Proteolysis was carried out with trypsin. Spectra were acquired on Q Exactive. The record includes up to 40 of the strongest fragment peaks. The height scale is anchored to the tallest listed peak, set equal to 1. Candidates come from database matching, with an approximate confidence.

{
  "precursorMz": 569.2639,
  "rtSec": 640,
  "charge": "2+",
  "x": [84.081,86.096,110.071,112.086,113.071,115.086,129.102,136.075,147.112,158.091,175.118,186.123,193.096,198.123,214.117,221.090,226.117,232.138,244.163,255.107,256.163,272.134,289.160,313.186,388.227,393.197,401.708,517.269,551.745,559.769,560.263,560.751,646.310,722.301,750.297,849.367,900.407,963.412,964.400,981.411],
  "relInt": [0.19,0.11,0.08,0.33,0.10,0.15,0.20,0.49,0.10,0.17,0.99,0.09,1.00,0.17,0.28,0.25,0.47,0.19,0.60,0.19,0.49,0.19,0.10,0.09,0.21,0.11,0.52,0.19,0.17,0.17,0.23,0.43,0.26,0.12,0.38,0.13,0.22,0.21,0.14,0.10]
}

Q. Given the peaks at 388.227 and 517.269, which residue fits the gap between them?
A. The two peaks differ by 129.042; this matches glutamate (E), residue mass 129.043.

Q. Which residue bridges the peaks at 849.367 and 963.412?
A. The interval measures 114.045 and matches asparagine (N), residue mass 114.043.

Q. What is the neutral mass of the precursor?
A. Take the m/z, subtract 1.00728, multiply what remains by 2, and you get 1136.513 Da.

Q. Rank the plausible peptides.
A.
1. GYDREEVNR - 99%

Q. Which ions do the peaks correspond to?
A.
112.086 → imm(R-NH3)
136.075 → imm(Y)
158.091 → y1-NH3
175.118 → y1
186.123 → internal-VN-CO
193.096 → a2
214.117 → internal-VN
221.090 → b2
272.134 → y2-NH3
289.160 → y2
388.227 → y3
393.197 → y6-NH3^2
401.708 → y6^2
517.269 → y4
560.263 → prec-H2O^2
560.751 → prec-NH3^2
646.310 → y5
722.301 → a6
750.297 → b6
849.367 → b7
900.407 → y7-NH3
963.412 → b8

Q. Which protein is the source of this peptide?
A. Putative Cell division protein DivIVA (NITMOv2_0633, A0A0K2G888), residues 23 to 31.

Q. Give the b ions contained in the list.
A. b2, b6, b7 and b8.

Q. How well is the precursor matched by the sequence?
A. The calculated m/z comes out at 569.2678, for an error of -6.9 ppm.

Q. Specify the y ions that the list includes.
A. y1, y2, y3, y4, y5 and y6.